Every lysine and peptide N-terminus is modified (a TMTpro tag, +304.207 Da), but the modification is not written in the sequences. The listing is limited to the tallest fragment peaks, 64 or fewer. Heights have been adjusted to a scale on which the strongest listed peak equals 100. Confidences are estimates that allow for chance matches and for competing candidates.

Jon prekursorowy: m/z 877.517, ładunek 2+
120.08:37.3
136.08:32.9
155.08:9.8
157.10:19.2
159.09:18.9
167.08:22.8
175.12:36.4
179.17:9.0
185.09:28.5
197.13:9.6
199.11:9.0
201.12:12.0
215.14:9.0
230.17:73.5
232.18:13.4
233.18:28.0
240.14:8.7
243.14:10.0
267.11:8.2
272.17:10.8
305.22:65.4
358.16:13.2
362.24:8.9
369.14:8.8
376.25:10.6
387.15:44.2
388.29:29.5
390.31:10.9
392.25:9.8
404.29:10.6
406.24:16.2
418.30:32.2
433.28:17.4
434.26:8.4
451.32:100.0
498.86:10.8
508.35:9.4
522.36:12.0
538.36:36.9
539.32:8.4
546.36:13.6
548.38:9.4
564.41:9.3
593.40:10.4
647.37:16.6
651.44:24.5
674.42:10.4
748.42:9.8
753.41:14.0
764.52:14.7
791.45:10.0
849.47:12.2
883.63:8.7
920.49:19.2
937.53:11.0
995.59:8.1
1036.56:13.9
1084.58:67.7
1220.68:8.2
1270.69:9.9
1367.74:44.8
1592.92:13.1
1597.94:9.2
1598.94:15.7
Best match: GALMNEIQAAK
Confidence in the match: 99%
Monoisotopic mass: 1753.0053 Da; Taxon: Mus musculus; Precursor neutral mass: 1753.019 Da
Labelled peaks: 451.32 is y1+; 305.22 is intact tag; 920.49 is b6+; 433.28 is b2+; 546.36 is b3+; 522.36 is y2+; 593.40 is y3+; 791.45 is b5+; 362.24 is b1+; 539.32 is y7++

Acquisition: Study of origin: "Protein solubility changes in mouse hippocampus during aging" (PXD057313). Organism: Mus musculus. Recorded for this sample: run type: fraction series; material: hippocampus; fraction: 6. The protease here was trypsin. Measured on Orbitrap Exploris 480 (HCD).